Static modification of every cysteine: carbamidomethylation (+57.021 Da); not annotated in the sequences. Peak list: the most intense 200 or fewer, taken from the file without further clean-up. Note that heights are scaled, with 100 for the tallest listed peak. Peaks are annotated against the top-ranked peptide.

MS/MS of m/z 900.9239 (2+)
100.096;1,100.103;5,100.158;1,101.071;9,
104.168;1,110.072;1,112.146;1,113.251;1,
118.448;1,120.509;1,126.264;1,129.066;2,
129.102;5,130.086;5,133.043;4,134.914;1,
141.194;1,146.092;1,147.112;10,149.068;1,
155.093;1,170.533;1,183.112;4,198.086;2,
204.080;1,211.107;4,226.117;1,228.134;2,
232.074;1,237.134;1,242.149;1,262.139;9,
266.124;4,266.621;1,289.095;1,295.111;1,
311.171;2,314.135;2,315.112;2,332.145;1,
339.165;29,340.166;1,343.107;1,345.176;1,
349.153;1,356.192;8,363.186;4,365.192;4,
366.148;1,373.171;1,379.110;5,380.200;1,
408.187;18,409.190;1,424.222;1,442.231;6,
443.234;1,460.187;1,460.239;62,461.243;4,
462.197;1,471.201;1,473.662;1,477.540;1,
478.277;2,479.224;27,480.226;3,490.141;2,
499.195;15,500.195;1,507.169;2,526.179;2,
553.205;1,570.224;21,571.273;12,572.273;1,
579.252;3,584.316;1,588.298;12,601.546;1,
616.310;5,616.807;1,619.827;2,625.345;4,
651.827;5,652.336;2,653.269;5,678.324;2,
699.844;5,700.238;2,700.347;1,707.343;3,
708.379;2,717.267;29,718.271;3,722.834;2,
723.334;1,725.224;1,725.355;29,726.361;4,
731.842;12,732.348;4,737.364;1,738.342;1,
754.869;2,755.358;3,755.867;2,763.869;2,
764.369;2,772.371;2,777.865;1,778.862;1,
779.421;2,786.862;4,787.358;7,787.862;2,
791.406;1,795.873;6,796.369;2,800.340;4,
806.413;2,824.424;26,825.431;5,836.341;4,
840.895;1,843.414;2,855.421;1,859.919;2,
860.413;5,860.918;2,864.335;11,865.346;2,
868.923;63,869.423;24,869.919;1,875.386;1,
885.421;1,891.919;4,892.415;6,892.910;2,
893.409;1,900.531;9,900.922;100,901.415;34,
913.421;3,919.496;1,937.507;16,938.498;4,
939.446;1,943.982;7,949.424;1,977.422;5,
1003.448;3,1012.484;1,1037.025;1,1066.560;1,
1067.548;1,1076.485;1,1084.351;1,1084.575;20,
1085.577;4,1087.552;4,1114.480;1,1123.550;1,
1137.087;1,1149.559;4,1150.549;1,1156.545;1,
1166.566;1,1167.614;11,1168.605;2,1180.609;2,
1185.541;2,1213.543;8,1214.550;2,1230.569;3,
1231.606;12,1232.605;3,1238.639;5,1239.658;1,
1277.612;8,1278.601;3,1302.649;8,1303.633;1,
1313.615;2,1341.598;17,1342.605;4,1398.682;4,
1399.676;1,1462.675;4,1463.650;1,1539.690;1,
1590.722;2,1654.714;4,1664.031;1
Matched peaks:
ion	m/z
y1 +K	147.11
y2 +D	262.14
y3 +T	363.19
y4 +P	460.24
y5 +Q	588.30
y6 +H	725.36
y7 +V	824.42
y8 +I	937.51
y9 +F	1084.58
y10 +M[Oxidation]	1231.61
y10++	616.31
y11 +A	1302.65
y11++	651.83
y12 +C	1462.68
y12++	731.84
y13 +Q	1590.72
y13++	795.87
b2 +[Gln->pyro-Glu]-QV	211.11
b3 +Q	339.17
b4 +C	499.20
b6 +AM[Oxidation]	717.27
b7 +F	864.34
b8 +I	977.42
b9 +V	1076.49
b10 +H	1213.54
b11 +Q	1341.60
b13 +PT	1539.69
y1-H2O	129.10
y1-NH3	130.09
y3-H2O	345.18
y4-H2O	442.23
y5-NH3	571.27
y6-H2O	707.34
y7-H2O	806.41
y8-H2O	919.50
y9-H2O	1066.56
y9-NH3	1067.55
y10-CH4SO	1167.61
y11-CH4SO++	619.83
y12-CH4SO	1398.68
y12-CH4SO++	699.84
y12-H2O++	722.83
y13-CH4SO++	763.87
y13-H2O++	786.86
y13-NH3++	787.36
b5-NH3	553.21
b6-CH4SO	653.27
b6-NH3	700.24
b7-CH4SO	800.34
b8-CH4SO	913.42
b9-CH4SO	1012.48
b11-CH4SO	1277.61
a2	183.11
a3	311.17
a4	471.20
a7	836.34
a8	949.42
a11	1313.62
precursor-CH4SO++	868.92
precursor-H2O++	891.92
precursor-NH3++	892.42
precursor++	900.92
internal CA-CO	204.08
internal QP	226.12
internal VQ	228.13
internal CA	232.07
internal VH	237.13
internal HQ	266.12
internal QC	289.10
internal M[Oxidation]F	295.11
internal PTD	314.14
internal VHQ	365.19
internal AM[Oxidation]F	366.15
internal CAM[Oxidation]	379.11
internal IVHQ	478.28
internal QCAM[Oxidation]	507.17
internal CAM[Oxidation]F	526.18
imm. Q	101.07
imm. H	110.07
imm. C(cam)	133.04
b3 isotope	340.17
y4-H2O isotope	443.23
y4 isotope	461.24
b4 isotope	500.20
y5-NH3 isotope	572.27
y10++ isotope	616.81
y12-CH4SO++ isotope	700.35
b6 isotope	718.27
y12-H2O++ isotope	723.33
y6 isotope	726.36
y12++ isotope	732.35
y13-CH4SO++ isotope	764.37
y13-NH3++ isotope	787.86
y13++ isotope	796.37
y7 isotope	825.43
b7 isotope	865.35
precursor-CH4SO++ isotope	869.42
precursor-CH4SO++ 2nd isotope	869.92
precursor-NH3++ isotope	892.91
precursor-NH3++ 2nd isotope	893.41
y9 isotope	1085.58
b10 isotope	1214.55
y10 isotope	1232.61
b11 isotope	1342.61
y12-CH4SO isotope	1399.68
Hits:
#1 [Gln->pyro-Glu]-QVQCAM[Oxidation]FIVHQPTDK, probability 99%
Calculated monoisotopic mass: 1799.8335 Da
Share of listed intensity explained: 75%
Bonds covered: 13 of 14
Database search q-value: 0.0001
Protein match: Ribulose bisphosphate carboxylase small subunit, chloroplastic (RBCS, A0A176WD83)
Location: 168-182
Species: Marchantia polymorpha
Order not shown by the fragments: Q1-V2

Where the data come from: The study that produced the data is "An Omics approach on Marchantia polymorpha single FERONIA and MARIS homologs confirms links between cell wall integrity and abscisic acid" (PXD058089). Sample species: Marchantia polymorpha. Sample conditions: run type: fraction series; material: thallus with rhizoids; pooled conditions: Tak-1, Tak-2, Mpfer-1, Mpmri-1; extract: strong cation exchange fractionation; fraction: SCX fraction 6. The protease used was trypsin. Fragmentation: HCD; instrument: Q Exactive Plus.